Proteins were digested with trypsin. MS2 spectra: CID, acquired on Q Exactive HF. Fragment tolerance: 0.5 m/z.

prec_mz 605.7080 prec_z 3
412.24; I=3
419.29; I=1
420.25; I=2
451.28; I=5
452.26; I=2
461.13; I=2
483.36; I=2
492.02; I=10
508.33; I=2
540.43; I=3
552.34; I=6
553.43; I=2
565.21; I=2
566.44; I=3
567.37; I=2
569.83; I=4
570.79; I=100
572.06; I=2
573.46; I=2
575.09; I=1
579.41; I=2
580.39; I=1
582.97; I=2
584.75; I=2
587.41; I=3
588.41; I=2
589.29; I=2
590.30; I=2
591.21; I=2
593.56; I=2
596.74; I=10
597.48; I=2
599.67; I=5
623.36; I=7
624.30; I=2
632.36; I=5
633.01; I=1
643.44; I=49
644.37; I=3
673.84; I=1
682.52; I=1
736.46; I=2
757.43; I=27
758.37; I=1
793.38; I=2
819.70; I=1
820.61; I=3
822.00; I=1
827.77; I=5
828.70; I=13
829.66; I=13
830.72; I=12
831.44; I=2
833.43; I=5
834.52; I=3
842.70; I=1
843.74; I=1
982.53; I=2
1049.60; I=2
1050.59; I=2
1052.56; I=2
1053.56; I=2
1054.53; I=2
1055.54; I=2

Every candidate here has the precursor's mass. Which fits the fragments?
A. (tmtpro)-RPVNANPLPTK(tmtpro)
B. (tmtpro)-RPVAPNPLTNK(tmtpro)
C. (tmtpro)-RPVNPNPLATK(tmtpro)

(tmtpro)-RPVNPNPLATK(tmtpro), option C. Matched b and y ions by option: 8 for A, 6 for B and 13 for C.

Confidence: 0.98
Peaks accounted for: 451.28 -> y1, 552.34 -> y2, 623.36 -> y3, 833.43 -> y5, 982.53 -> b6, 492.02 -> b6++, 596.74 -> b8++, 632.36 -> b9++, 570.79 -> y8-H2O++, 452.26 -> y1 M+1, 553.43 -> y2 M+1, 624.30 -> y3 M+1, 834.52 -> y5 M+1